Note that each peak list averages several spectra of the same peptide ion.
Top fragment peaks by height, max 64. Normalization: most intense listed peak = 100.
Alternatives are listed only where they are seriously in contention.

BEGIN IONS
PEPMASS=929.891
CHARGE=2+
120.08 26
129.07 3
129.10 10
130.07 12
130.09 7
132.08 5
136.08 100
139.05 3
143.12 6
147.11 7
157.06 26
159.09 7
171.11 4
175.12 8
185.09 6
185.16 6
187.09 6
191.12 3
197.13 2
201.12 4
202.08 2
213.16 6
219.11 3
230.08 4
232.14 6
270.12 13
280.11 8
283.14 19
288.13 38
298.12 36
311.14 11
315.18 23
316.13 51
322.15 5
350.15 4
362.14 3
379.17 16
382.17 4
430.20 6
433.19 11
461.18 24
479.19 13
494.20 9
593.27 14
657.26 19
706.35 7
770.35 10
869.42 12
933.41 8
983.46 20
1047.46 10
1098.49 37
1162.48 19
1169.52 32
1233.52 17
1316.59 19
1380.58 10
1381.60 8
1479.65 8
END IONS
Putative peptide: EWYFAN[Deamidated]NYIYDM[Oxidation]GR
Certainty: good, 95%
Calculated monoisotopic mass: 1857.7668 Da | Share of listed intensity explained: 82% | Cleavages seen: 12 of 13 | Protein: Nucleoside-specific channel-forming protein Tsx (tsx, P0A927) | Position in protein: 123-136 | Stretches of unproven order: E1-W2
Assignments:
- y1, 175.12
- y2, 232.14
- y3, 379.17
- y4, 494.20
- y5, 657.26
- y6, 770.35
- y7, 933.41
- y8, 1047.46
- y9, 1162.48
- y10, 1233.52
- y11, 1380.58
- b2, 316.13
- b3, 479.19
- y3-CH4SO, 315.18
- y4-CH4SO, 430.20
- y5-CH4SO, 593.27
- y6-CH4SO, 706.35
- y7-CH4SO, 869.42
- y8-CH4SO, 983.46
- y9-CH4SO, 1098.49
- y10-CH4SO, 1169.52
- y11-CH4SO, 1316.59
- y12-CH4SO, 1479.65
- b2-H2O, 298.12
- b3-H2O, 461.18
- a2, 288.13
- int FA-CO, 191.12
- int N[Deamidated]N-CO, 202.08
- int FA, 219.11
- int N[Deamidated]N, 230.08
- int YF-CO, 283.14
- int YF, 311.14
- int WY-CO, 322.15
- int WY, 350.15
- int YFA, 382.17
- immonium F, 120.08
- immonium Y, 136.08
- immonium W, 159.09
- y11 isotope, 1381.60

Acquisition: The sample was obtained from Escherichia coli. MS2 fragmentation method: HCD.